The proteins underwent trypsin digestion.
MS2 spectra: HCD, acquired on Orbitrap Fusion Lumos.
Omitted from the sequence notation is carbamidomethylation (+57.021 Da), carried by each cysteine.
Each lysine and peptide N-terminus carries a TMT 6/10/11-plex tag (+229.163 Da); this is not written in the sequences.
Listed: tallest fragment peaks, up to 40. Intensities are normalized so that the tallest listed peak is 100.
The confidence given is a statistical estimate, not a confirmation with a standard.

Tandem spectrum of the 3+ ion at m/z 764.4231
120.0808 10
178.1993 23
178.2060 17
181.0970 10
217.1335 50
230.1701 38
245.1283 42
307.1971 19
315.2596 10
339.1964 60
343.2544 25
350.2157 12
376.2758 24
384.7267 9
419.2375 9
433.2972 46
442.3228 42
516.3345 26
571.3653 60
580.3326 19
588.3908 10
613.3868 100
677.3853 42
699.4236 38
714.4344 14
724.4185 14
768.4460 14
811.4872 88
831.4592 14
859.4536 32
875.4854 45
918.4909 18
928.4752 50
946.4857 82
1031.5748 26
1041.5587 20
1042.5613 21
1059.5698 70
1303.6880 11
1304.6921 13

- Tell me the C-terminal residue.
  K, that is, lysine.

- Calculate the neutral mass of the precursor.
  Using (m/z − 1.00728) × 3, the mass is 2290.247 Da.

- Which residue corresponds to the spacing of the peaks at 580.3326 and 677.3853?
  That is a gap of 97.0527, so it matches proline (P) (residue mass 97.0528).

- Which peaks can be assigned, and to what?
  376.2758  y1 +K
433.2972  y2 +G
580.3326  y3 +M[Oxidation]
677.3853  y4 +P
339.1964  y4++
875.4854  y6 +PT
343.2544  b1 +L
442.3228  b2 +V
571.3653  b3 +E
699.4236  b4 +Q
859.4536  b5 +C
946.4857  b6 +S
1059.5698  b7 +L
1303.6880  b9 +PF
516.3345  y3-CH4SO
613.3868  y4-CH4SO
307.1971  y4-CH4SO++
714.4344  y5-CH4SO
811.4872  y6-CH4SO
928.4752  b6-H2O
1041.5587  b7-H2O
315.2596  a1
831.4592  a5
918.4909  a6
1031.5748  a7
217.1335  PF-CO internal
245.1283  PF internal
120.0808  imm(F)
230.1701  whole tag
1042.5613  b7-H2O isotope
1304.6921  b9 isotope

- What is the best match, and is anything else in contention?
  LVEQCSLPFLPTPM[Oxidation]GK, probability 99%

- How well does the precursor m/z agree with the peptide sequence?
  The calculated value is m/z 764.4230, and the resulting error is +0.2 ppm.

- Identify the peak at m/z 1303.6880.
  m/z 1303.6880, ion b9, the first 9 residues (LVEQCSLPF), charge 1+.

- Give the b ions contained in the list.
  b1, b2, b3, b4, b5, b6, b7 and b9.